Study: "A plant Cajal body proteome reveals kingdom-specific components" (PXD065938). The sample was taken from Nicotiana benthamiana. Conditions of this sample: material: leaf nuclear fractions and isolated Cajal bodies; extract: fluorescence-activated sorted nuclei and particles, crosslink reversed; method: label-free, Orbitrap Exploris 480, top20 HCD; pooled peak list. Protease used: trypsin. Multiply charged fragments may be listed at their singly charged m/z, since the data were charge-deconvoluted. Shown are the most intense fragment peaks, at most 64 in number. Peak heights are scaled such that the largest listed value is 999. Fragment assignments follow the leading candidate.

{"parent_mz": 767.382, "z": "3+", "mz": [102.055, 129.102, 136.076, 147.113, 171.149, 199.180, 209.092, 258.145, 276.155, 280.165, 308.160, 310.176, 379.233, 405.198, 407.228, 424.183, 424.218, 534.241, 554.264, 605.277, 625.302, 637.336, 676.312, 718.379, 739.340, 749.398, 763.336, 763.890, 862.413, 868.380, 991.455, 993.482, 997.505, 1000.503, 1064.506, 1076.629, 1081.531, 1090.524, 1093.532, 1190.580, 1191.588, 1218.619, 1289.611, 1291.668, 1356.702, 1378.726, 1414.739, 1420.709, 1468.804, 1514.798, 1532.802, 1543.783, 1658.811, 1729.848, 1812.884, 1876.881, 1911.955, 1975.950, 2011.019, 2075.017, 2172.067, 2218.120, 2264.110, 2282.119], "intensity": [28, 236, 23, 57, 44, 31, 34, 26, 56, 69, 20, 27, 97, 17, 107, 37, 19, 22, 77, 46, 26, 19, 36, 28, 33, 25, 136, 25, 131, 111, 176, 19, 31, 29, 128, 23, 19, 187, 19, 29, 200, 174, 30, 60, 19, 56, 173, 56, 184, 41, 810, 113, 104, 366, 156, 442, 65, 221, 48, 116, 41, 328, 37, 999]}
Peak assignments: 1876.881 [y17] | 1729.848 [y16] | 129.102 [y1-H2O] | 1975.950 [y18] | 1090.524 [y10] | 991.455 [y9] | 1218.619 [y11] | 1414.739 [y13] | 1812.884 [y17-CH4SO] | 862.413 [y8] | 1064.506 [b10-H2O] | 2075.017 [y19] | 1543.783 [y14] | 868.380 [b8-H2O] | 407.228 [b4-NH3] | 1658.811 [y15] | 554.264 [b5-NH3] | 1911.955 [y18-CH4SO] | 1291.668 [b12-H2O] | 147.113 [y1] | 276.155 [y2] | 1420.709 [b13-H2O] | 2011.019 [y19-CH4SO] | 605.277 [y5] | 2172.067 [y20] | 676.312 [y6] | 209.092 [b2-NH3] | 739.340 [b7-H2O] | 102.055 [imm. E] | 258.145 [y2-H2O] | 625.302 [b6-NH3] | 534.241 [y4] | 308.160 [b3-NH3] | 405.198 [y3]
Top candidate: QPVVM[Oxidation]ADEPVKVEVSAAEEEK (99%)
Modified residues: oxidation on M5
Monoisotopic mass: 2299.1253 Da
Share of listed intensity explained: 52%
Cleavages seen: 18 of 20
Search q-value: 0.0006
Precursor neutral mass: 2299.124 Da